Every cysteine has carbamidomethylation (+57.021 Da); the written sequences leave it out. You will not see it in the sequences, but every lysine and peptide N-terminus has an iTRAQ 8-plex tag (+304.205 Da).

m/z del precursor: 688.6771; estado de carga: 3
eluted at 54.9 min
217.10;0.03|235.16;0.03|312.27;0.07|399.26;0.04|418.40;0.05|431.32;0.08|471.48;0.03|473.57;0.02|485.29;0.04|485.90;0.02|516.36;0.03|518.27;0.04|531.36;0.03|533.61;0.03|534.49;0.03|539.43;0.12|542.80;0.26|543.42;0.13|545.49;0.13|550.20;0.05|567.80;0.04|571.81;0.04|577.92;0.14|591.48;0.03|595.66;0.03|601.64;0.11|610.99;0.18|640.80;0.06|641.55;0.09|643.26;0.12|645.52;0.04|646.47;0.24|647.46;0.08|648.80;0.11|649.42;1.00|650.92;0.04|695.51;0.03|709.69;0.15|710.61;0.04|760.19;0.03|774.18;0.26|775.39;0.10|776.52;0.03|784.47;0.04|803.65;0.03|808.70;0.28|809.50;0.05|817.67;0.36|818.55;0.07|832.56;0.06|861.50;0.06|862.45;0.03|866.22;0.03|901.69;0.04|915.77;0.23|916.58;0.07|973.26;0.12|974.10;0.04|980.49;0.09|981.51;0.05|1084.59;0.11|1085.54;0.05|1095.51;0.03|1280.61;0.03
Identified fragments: 235.16 is y2 +DT, 431.32 is y4 +PV, 518.27 is y5 +S, 784.47 is y7 +HE, 980.49 is y9 +PV, 1095.51 is y10 +D, 645.52 is y12²⁺ +GH, 418.40 is b1 +L, 531.36 is b2 +L, 646.47 is b3 +D, 832.56 is b5 +EG, 485.29 is b6²⁺ +H, 1084.59 is b7 +D, 542.80 is b7²⁺, 591.48 is b8²⁺ +P, 1280.61 is b9 +V, 640.80 is b9²⁺, 774.18 is b11²⁺ +HE, 817.67 is b12²⁺ +S, 545.49 is b12³⁺, 866.22 is b13²⁺ +P, 577.92 is b13³⁺, 915.77 is b14²⁺ +V, 610.99 is b14³⁺, 973.26 is b15²⁺ +D, 649.42 is b15³⁺, 217.10 is y2-H2O, 808.70 is b12-H2O²⁺, 539.43 is y10-H2O²⁺ or b12-H2O³⁺, 709.69 is b10²⁺ or y13²⁺, 981.51 is y9+i, 1085.54 is b7+i
Peptide: LLDEGHDPVHESPVDT, probability 0.99
PTMs: only the fixed ones
Chemical formula: C82[13C]7H138N23[15N]O32
Mass error: -0.9 ppm
Intensity explained: 72%
Observed mass: 2063.009 Da
Peptide ends: one end was not made by the enzyme

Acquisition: The analysed material came from Rattus rattus. Recorded for this sample: material: INS-1E insulinoma cells; strain: INS-1E. enzyme=trypsin. The mass spectrometer used was LTQ Orbitrap Velos, with CID as the fragmentation method. MS2 resolution: low (0.5 m/z tolerance).